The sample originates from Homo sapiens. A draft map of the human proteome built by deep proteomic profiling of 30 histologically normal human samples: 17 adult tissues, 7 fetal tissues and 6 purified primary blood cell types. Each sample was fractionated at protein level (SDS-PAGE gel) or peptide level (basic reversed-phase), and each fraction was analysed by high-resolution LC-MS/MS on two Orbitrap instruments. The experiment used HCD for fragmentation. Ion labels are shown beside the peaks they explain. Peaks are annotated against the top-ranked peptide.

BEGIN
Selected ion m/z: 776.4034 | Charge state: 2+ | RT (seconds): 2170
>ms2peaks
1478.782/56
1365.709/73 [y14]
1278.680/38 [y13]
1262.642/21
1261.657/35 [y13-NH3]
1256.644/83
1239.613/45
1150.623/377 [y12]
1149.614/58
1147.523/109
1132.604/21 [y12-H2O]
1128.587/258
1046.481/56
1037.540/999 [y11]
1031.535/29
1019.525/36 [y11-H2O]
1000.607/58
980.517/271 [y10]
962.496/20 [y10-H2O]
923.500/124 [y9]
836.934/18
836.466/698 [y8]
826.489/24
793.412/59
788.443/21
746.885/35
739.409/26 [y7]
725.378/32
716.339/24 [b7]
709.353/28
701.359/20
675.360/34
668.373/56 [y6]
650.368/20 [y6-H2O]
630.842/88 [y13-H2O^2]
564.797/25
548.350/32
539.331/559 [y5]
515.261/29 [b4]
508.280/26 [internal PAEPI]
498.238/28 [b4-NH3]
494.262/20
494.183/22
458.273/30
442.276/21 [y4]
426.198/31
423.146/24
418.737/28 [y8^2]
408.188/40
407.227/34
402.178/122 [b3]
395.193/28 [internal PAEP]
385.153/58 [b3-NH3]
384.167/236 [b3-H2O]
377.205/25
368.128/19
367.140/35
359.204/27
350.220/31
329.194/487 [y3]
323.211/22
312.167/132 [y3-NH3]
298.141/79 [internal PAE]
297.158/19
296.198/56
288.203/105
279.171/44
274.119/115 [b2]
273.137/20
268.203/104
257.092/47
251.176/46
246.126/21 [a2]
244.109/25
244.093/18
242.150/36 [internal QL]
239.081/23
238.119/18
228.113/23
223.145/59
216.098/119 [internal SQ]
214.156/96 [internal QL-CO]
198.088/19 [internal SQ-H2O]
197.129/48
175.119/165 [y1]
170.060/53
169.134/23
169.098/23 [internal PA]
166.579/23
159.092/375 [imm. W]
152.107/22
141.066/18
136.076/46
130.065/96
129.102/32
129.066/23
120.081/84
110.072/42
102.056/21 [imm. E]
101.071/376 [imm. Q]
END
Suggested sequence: WSQLGGSPAEPIPGR
Certainty: 0.99
Explained intensity: 70%; Bond coverage: 13 of 14; Taxon: Homo sapiens